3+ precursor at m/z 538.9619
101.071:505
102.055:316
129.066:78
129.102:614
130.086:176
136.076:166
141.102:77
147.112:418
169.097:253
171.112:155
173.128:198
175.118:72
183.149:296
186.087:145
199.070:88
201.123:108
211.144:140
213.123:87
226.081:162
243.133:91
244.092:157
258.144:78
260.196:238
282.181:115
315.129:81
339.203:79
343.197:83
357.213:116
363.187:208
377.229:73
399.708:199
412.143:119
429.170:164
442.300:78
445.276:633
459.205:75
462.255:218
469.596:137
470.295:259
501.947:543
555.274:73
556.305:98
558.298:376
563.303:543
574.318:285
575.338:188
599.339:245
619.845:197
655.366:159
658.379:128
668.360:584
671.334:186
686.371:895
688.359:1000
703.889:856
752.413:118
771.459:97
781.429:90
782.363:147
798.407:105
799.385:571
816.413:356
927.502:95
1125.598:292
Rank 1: KVEIESLQNEGQLK
Confidence: 99%
Modified residues: none; Elemental formula: C69H119N19O25; Monoisotopic mass: 1613.8625 Da; Matched intensity: 61%; Backbone bonds with an ion: 10 of 13; Source protein: Cytochrome P450 (AXG93_4273s1290, A0A176VG55); Measured neutral mass: 1613.864 Da; Order not fixed by the main ion series: K1-E3, G11-Q12
Peak labels: 101.071 (imm Q); 102.055 (imm E); 129.102 (y1-H2O); 130.086 (y1-NH3); 147.112 (y1); 173.128 (int. SL-CO); 186.087 (int. GQ); 201.123 (int. SL); 211.144 (b2-NH3); 226.081 (int. NE-H2O); 243.133 (int. EI); 244.092 (int. NE); 260.196 (y2); 315.129 (int. EGQ); 339.203 (b3-H2O); 357.213 (b3); 399.708 (y7-H2O²⁺); 429.170 (int. QNEG); 442.300 (a4); 445.276 (y4); 459.205 (int. EIES); 470.295 (b4); 556.305 (y5-H2O); 574.318 (y5); 599.339 (b5); 658.379 (a6); 668.360 (b6-H2O); 671.334 (y6-NH3); 686.371 (b6); 688.359 (y6); 798.407 (y7-H2O); 799.385 (y7-NH3); 816.413 (y7); 927.502 (b8)

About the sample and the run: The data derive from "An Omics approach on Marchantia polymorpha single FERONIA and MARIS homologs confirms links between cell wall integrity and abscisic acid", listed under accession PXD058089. This one is from Marchantia polymorpha. The sample: run type: fraction series; material: thallus with rhizoids; pooled conditions: Tak-1, Tak-2, Mpfer-1, Mpmri-1; extract: strong cation exchange fractionation; fraction: SCX fraction 7. The protein sample was treated with trypsin for digestion. Instrument: Q Exactive Plus, HCD.